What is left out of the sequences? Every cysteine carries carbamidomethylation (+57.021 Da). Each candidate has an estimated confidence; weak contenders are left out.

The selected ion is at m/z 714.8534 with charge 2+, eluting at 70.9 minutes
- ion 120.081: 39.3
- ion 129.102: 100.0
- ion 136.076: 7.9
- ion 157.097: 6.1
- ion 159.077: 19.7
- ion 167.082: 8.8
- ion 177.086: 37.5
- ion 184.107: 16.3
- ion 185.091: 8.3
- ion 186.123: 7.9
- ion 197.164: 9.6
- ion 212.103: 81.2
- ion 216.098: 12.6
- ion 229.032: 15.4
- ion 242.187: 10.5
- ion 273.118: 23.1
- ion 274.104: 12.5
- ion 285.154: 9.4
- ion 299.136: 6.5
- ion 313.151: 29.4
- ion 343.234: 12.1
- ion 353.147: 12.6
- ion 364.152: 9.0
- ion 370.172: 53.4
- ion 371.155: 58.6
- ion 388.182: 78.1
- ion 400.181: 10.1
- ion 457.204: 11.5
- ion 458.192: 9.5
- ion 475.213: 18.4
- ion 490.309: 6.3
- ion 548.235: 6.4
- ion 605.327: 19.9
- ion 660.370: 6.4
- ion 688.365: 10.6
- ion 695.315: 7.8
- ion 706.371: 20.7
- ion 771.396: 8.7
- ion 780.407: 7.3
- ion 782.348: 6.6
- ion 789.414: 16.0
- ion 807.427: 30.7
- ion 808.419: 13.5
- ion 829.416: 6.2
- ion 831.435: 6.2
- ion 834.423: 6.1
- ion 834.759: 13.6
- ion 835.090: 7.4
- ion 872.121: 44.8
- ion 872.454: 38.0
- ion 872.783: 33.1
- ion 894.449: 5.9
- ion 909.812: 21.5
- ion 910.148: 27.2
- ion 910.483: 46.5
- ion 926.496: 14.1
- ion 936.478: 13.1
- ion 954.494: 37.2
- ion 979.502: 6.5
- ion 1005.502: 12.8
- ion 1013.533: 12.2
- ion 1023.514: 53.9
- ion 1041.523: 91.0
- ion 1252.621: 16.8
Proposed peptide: KLTFDTTFSPNTG, 99%
PTMs: none
Chemical formula: C64H97N15O22
Monoisotopic mass: 1427.6933 Da
Backbone bonds with an ion: 9 of 12
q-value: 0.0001
Protein match: Non-selective voltage-gated ion channel VDAC2 (VDAC2, P45880)
Protein positions: 107-119
Species: Homo sapiens
Neutral mass: 1427.692 Da
Explained peaks: 177.086: y2 +TG, 388.182: y4 +PN, 475.213: y5 +S, 242.187: b2 +KL, 343.234: b3 +T, 490.309: b4 +F, 605.327: b5 +D, 706.371: b6 +T, 807.427: b7 +T, 954.494: b8 +F, 1041.523: b9 +S, 1252.621: b11 +PN, 159.077: y2-H2O, 273.118: y3-H2O, 274.104: y3-NH3, 370.172: y4-H2O, 371.155: y4-NH3, 457.204: y5-H2O, 458.192: y5-NH3, 688.365: b6-H2O, 789.414: b7-H2O, 936.478: b8-H2O, 1023.514: b9-H2O, 926.496: a8, 1013.533: a9, 157.097: int(SP-CO), 167.082: int(SP-H2O), 184.107: int(PN-CO), 185.091: int(SP), 212.103: int(PN), 216.098: int(NT), 299.136: int(SPN), 313.151: int(PNT), 364.152: int(TFD), 400.181: int(SPNT), 120.081: imm(F)

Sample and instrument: Species sampled: Homo sapiens. Experimental condition: material: frontal cortex; clinical group: Alzheimer's disease. The protein sample was treated with Lys-N for digestion. Acquisition: HCD on Orbitrap Eclipse.